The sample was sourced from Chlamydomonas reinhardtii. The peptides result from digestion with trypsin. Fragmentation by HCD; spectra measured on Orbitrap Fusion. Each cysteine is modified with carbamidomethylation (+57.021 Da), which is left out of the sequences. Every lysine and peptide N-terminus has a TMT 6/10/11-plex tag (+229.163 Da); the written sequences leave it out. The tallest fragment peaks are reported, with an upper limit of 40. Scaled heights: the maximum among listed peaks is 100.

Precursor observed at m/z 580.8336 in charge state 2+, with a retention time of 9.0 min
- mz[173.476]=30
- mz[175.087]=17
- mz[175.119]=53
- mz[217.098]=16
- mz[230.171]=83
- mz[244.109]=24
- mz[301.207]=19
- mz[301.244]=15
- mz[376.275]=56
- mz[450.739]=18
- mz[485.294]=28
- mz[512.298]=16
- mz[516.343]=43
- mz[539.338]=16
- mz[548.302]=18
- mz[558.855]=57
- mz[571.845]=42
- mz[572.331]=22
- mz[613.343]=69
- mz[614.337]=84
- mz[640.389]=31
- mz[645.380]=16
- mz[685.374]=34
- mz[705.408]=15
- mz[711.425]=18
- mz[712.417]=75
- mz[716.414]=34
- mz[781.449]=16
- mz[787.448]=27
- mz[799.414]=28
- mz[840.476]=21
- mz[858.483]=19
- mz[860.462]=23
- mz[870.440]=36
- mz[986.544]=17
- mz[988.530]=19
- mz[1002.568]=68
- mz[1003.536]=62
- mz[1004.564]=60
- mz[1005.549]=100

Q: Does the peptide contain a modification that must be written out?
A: No, none to report.

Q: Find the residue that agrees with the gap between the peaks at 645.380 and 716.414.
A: The observed gap, 71.034, agrees with the residue mass of alanine (A), 71.037.

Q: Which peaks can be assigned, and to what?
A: y_1+ (175.119), y_9+ (860.462), b_1+ (301.207), b_5+ (645.380), b_6+ (716.414), b_7+ (787.448), b_8+ (858.483), b_9+ (986.544), b_8-H2O+ (840.476), parent-NH3++ (572.331), intact tag (230.171)

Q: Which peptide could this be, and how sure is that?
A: ASLSGAAAQR
Probability correct: 0.98

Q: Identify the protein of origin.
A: Uncharacterized protein (CHLRE_10g418800v5, A0A2K3D8Z7), residues 1720 to 1729.